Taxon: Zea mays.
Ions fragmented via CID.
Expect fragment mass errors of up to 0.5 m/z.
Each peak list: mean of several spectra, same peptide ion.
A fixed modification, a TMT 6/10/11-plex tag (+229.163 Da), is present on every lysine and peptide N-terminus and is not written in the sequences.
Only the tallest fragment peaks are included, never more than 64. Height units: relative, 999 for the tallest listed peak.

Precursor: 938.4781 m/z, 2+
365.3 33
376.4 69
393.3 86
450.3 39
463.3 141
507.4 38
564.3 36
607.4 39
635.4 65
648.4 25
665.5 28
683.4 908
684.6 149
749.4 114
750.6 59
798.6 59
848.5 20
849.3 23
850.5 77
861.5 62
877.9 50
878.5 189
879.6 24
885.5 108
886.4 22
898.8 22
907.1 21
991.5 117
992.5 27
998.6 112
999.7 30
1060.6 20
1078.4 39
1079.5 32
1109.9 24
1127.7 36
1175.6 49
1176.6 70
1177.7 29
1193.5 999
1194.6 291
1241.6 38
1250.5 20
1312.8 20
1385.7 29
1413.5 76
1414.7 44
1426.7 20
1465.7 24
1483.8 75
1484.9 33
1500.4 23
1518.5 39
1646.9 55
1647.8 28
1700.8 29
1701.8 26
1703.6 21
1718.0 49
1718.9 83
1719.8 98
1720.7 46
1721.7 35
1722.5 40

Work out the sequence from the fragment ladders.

From precursor m/z 938.4781 and charge 2+, the neutral mass comes to 1874.942 Da.

y series read C-terminus first; origin at water plus a proton (19.018):
y1 376.4: +357.4 = K(+229.16)
y2 463.3: +86.9 = S
y4 683.4: +220.1 = maybe G + Y; order not shown
y5 798.6: +115.2 = D
y6 885.5: +86.9 = S
y7 998.6: +113.1 = L/I
y8 1127.7: +129.1 = E
y9 1241.6: +113.9 = N
y10 1312.8: +71.2 = A
y? 1426.7: +113.9 = a gap consistent with N, or G + G
From the final y ion to the full peptide (MH+): 449.2 = maybe G + Y, after taking off the terminal +229.16; order not shown

b series, read from the N-terminus, beginning at a proton (1.007):
b1 393.3: +392.3 = Y with the terminal +229.16
b2 450.3: +57.0 = G
b3 507.4: +57.1 = G
b4 564.3: +56.9 = G
b5 635.4: +71.1 = A
b6 749.4: +114.0 = N
b7 878.5: +129.1 = E
b8 991.5: +113.0 = L/I
b9 1078.4: +86.9 = S
b10 1193.5: +115.1 = D
b11 1250.5: +57.0 = G
b12 1413.5: +163.0 = Y
From the last b ion to the whole peptide (MH+, less water): 444.4 = maybe K(+229.16) + S; order not shown

The assignment is YGGGANELSDGYSK, and calculation gives its mass as 1874.942 Da. The steps do not tell L from I, so the letters chosen there are not shown by the ladders.

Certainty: 0.99
Assignments: 1193.5 is b10, 683.4 is y4, 1194.6 is b10 M+1, 878.5 is b7, 463.3 is y2, 991.5 is b8, 749.4 is b6, 998.6 is y7, 885.5 is y6, 393.3 is b1, 850.5 is a7, 1413.5 is b12, 1176.6 is b10-NH3, 376.4 is y1, 635.4 is b5, 861.5 is b7-NH3, 798.6 is y5, 750.6 is b6 M+1, 1175.6 is b10-H2O, 1414.7 is b12 M+1, 1078.4 is b9, 450.3 is b2, 607.4 is a5, 507.4 is b3, 1241.6 is y9, 564.3 is b4, 1127.7 is y8, 365.3 is a1, 1079.5 is b9 M+1, 999.7 is y7 M+1, 1385.7 is a12, 1177.7 is b10-NH3 M+1, 665.5 is y4-H2O, 992.5 is b8 M+1, 879.6 is b7 M+1, 1465.7 is y13-H2O, 886.4 is y6 M+1, 1426.7 is y12, 1250.5 is b11, 1312.8 is y10, 1060.6 is b9-H2O